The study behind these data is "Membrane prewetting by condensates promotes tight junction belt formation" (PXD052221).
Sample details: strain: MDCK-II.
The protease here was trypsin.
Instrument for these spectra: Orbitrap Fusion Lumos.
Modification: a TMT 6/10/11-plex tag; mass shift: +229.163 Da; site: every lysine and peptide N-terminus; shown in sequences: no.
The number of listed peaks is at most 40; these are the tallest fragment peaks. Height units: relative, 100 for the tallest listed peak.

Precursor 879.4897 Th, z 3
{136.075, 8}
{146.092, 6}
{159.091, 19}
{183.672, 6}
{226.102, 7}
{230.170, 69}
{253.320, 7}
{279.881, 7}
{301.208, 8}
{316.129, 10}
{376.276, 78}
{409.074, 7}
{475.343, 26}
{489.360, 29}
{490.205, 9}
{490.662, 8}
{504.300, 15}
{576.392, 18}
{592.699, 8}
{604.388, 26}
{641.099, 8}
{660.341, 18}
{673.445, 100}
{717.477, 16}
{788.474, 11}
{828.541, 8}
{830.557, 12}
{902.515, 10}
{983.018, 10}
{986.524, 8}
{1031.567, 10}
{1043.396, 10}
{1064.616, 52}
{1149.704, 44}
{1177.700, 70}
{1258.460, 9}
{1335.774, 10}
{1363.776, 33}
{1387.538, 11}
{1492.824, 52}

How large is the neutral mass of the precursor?
The m/z less the proton mass (1.00728), all multiplied by 3, is 2635.447 Da.

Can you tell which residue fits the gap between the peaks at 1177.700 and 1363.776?
The residue matching the gap of 186.076 is tryptophan (W), residue mass 186.079.

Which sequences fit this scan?
1) KGFSEGLWEIENDPTVK, 0.99

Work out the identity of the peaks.
imm(W): 159.091
intact tag: 230.170
int(WE): 316.129
y1: 376.276
y2: 475.343
b5^2: 504.300
y3: 576.392
y4: 673.445
y5: 788.474
y6: 902.515
y7: 1031.567
b6: 1064.616
a7: 1149.704
b7: 1177.700
b8: 1363.776
b9: 1492.824

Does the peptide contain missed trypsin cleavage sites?
The peptide has 1, after K1.

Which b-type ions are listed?
b5, b6, b7, b8 and b9.